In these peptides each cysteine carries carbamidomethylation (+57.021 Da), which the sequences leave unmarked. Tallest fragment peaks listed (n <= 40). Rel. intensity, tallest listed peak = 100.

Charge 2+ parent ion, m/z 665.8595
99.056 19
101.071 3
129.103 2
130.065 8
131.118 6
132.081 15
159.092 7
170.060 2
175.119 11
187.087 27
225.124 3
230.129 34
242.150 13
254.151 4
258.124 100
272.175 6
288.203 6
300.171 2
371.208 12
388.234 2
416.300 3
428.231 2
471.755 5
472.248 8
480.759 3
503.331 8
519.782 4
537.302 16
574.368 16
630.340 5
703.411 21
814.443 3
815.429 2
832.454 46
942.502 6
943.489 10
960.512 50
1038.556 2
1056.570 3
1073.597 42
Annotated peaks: y1 +R 175.119, y2 +L 288.203, y3 +K 416.300, y4 +S 503.331, y5 +A 574.368, y6 +E 703.411, y7 +E 832.454, y8 +Q 960.512, y8²⁺ 480.759, y9 +L 1073.597, y9²⁺ 537.302, y10²⁺ +W 630.340, b2 +AW 258.124, b3 +L 371.208, y7-H2O 814.443, y7-NH3 815.429, y8-H2O 942.502, y8-NH3 943.489, y8-H2O²⁺ 471.755, y8-NH3²⁺ 472.248, y9-NH3 1056.570, a2 230.129, internal LQ 242.150, internal WL-CO 272.175, internal WL 300.171, internal WLQ 428.231, imm(Q) 101.071, imm(W) 159.092
Peptide: AWLQEEASKLR (high, 99%)
Modified residues: none; Precursor mass error: +0.3 ppm; Share of listed intensity explained: 82%; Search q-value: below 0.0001; Source protein: Uncharacterized protein (LtaPh_3032500, A0A640KPI4); Residues: 248-258; Species: Leishmania tarentolae; Precursor neutral mass: 1329.704 Da; Residues the ladder does not order: none

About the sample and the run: Species in the dataset: Leishmania tarentolae and Trypanosoma cruzi cruzi. Enzyme used for proteolysis: trypsin. Data acquired on Q Exactive.